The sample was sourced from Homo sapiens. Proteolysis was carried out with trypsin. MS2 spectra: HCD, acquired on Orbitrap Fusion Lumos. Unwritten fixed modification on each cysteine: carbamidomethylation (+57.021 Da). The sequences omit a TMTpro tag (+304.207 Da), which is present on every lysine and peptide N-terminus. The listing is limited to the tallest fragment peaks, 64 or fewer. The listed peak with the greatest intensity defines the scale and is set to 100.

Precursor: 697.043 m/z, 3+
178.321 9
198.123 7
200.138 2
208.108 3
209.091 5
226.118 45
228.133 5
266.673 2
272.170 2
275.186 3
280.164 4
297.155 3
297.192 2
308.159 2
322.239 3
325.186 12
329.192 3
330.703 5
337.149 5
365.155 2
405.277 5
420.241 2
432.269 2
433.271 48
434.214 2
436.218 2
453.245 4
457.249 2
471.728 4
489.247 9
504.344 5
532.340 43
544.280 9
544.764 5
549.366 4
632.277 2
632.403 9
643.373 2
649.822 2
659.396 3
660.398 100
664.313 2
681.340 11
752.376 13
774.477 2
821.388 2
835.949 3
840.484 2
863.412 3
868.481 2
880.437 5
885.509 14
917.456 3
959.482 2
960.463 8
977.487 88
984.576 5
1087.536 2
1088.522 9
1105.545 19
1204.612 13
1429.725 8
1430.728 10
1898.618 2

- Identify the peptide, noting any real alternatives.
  {"QVQPQVQPQAHSQGPR": "almost certain"}

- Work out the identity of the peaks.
  y(2) = 272.170, y(3) = 329.192, y(4) = 457.249, y(5) = 544.280, y(6) = 681.340, y(7) = 752.376, y(8) = 880.437, y(9) = 977.487, y(9)++ = 489.247, y(10) = 1105.545, y(11) = 1204.612, y(13) = 1429.725, b(1) = 433.271, b(2) = 532.340, b(3) = 660.398, b(5) = 885.509, b(6) = 984.576, y(6)-NH3 = 664.313, y(8)-NH3 = 863.412, y(9)-H2O = 959.482, y(9)-NH3 = 960.463, y(10)-H2O = 1087.536, y(10)-NH3 = 1088.522, y(10)-NH3++ = 544.764, b(3)-NH3 = 643.373, b(5)-NH3 = 868.481, a(1) = 405.277, a(2) = 504.344, a(3) = 632.403, QP-CO internal = 198.123, VQ-CO internal = 200.138, QP internal = 226.118, VQ internal = 228.133, PQA internal = 297.155, VQP internal = 325.186, PQAH internal = 434.214, VQPQ internal = 453.245, y(13) isotope = 1430.728

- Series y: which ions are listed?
  y2, y3, y4, y5, y6, y7, y8, y9, y10, y11 and y13.